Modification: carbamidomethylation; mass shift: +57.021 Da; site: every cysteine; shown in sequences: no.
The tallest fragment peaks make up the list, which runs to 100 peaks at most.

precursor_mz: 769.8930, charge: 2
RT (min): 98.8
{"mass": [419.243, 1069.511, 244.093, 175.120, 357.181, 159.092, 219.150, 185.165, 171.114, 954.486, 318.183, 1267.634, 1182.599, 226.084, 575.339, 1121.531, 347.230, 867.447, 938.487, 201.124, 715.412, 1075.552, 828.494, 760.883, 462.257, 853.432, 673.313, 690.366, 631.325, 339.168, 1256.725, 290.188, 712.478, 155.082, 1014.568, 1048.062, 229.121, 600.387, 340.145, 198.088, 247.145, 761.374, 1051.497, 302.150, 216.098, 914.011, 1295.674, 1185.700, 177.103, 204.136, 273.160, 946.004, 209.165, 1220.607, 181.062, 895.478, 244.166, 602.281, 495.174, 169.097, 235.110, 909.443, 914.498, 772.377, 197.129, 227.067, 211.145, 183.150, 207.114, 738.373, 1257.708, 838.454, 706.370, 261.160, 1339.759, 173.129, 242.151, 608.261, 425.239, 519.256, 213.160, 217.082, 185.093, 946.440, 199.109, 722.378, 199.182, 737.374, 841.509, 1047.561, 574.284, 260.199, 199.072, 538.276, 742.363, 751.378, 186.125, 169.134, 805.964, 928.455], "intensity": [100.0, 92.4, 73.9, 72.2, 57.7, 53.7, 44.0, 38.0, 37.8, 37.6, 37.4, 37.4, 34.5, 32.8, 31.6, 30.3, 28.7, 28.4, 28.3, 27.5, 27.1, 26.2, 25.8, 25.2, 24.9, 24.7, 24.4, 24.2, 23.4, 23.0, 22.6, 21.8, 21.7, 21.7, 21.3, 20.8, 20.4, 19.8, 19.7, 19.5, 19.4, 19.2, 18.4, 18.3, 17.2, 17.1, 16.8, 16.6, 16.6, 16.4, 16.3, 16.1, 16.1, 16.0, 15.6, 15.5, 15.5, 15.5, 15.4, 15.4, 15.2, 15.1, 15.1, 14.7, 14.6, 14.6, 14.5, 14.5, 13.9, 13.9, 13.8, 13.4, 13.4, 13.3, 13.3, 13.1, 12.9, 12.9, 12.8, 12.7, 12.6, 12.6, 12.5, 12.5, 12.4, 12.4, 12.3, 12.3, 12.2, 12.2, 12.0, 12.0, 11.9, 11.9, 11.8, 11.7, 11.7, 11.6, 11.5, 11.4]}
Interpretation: QDLIDTYDIDSLK
Estimated confidence: very likely
Lower-ranked matches: n/a
Precursor error: +13.2 ppm
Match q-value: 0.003
Cleavage: one end was not made by the enzyme
Order not fixed by the main ion series: Q1-D2, L12-K13
Fragment ions:
ion	m/z
y9	1069.51
b2	244.09
b3	357.18
y8	954.49
y10	1182.60
b2-H2O	226.08
y5	575.34
y3	347.23
precursor-H2O++	760.88
y4	462.26
y7	853.43
y6	690.37
b3-H2O	339.17
b3-NH3	340.15
precursor-NH3++	761.37
y9-H2O	1051.50
a2	216.10
y11	1295.67
DTYD internal	495.17
b2-NH3	227.07
y2	260.20

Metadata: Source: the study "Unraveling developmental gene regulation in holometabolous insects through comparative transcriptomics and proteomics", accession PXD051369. Source species: Bombyx mori. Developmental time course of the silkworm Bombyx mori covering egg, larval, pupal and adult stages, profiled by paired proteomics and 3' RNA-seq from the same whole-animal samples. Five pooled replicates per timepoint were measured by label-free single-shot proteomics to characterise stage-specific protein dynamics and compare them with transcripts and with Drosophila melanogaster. Recorded for this sample: material: whole animal; time: pupa, day 3 post-pupation; stage: pupa. Proteolysis was carried out with trypsin. Recorded with HCD fragmentation (instrument: Orbitrap Exploris 480).